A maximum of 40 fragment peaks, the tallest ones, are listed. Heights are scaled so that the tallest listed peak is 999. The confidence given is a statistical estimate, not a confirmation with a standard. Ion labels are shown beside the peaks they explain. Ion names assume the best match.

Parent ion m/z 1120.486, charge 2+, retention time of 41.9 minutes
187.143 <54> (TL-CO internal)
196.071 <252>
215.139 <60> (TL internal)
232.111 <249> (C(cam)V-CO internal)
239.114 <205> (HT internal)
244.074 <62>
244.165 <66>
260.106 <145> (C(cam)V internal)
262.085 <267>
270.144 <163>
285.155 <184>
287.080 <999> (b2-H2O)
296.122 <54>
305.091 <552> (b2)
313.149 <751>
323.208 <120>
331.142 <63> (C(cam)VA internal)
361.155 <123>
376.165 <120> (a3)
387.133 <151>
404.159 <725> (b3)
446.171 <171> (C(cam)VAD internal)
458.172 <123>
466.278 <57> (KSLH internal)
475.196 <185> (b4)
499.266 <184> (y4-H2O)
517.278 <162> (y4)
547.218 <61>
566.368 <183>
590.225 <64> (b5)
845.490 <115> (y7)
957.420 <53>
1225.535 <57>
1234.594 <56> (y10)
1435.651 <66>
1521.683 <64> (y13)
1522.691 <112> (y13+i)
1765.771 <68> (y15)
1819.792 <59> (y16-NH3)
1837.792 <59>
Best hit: (carb)-TC(cam)VADESAENC(cam)DKSLHTLF
Match probability: 90%
PTMs: carbamylation on the N-terminus, carbamidomethylation on C2 and carbamidomethylation on C11 | Chemical formula: C91H142N26O36S2 | Backbone bonds with an ion: 8 of 18 | From protein: Albumin (ALB, P02768) | Residues: 76-94 | Order not fixed by the main ion series: T1-C2, S7-E9, N10-D12, K13-L15, H16-F19

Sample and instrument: Species: Homo sapiens. Sample conditions: material: lung tissue; clinical group: lung squamous cell carcinoma tumor; method: label-free LC-MS/MS, Q Exactive, basic reversed-phase fractionation; fraction: bRPLC fraction 06. Peptides were fragmented with HCD.